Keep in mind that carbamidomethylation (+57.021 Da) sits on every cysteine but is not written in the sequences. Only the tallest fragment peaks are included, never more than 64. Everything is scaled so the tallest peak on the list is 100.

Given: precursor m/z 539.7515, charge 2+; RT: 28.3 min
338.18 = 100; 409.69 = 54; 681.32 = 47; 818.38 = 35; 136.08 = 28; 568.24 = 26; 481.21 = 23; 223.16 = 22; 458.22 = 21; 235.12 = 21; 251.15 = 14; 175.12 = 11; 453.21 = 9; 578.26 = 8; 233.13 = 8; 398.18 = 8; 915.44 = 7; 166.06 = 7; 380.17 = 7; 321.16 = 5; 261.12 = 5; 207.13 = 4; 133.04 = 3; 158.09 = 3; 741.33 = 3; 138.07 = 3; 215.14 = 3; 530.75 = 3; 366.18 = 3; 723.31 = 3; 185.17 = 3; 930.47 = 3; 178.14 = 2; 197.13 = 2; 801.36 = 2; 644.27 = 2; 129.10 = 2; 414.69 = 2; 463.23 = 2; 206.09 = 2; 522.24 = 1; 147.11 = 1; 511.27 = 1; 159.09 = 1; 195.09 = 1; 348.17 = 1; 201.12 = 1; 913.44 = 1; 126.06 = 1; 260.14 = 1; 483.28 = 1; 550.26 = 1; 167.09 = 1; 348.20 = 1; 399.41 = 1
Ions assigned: [(338.18, "y2+"), (409.69, "y6++"), (681.32, "y5+"), (818.38, "y6+"), (136.08, "Y immonium"), (568.24, "y4+"), (481.21, "internal HIDD"), (223.16, "internal HI-CO"), (458.22, "y7++"), (235.12, "internal PH"), (251.15, "internal HI"), (175.12, "y1+"), (453.21, "y3+"), (578.26, "internal PHIDD"), (233.13, "a2+"), (398.18, "b3+"), (915.44, "y7+"), (380.17, "b3-H2O+"), (321.16, "y2-NH3+"), (261.12, "b2+"), (207.13, "internal PH-CO"), (158.09, "y1-NH3+"), (741.33, "b6+"), (530.75, "p-H2O++"), (366.18, "internal HID"), (723.31, "b6-H2O+"), (801.36, "y6-NH3+"), (463.23, "internal PHID"), (511.27, "b4+"), (483.28, "a4+"), (348.20, "internal PHI")]
ID: YPHIDDYR
Estimated probability: 99%
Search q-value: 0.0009
From protein: Proteasome activator complex subunit 3 isoform X1 (LOC113498463, A0A7E5W0X8)
Position in protein: 193-200
Taxon: Trichoplusia ni
Neutral mass: 1077.488 Da
Stretches of unproven order: none

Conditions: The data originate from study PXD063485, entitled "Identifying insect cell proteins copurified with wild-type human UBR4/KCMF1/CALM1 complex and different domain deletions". Sampled organism(s): Trichoplusia ni. Recorded for this sample: strain: High Five cells; material: purified recombinant human UBR4/KCMF1/CALM1 complex with copurified insect proteins; extract: HisTrap affinity and size-exclusion purification. The proteins were cleaved with trypsin. The instrument in this experiment was Orbitrap Exploris 480; ions were fragmented by HCD.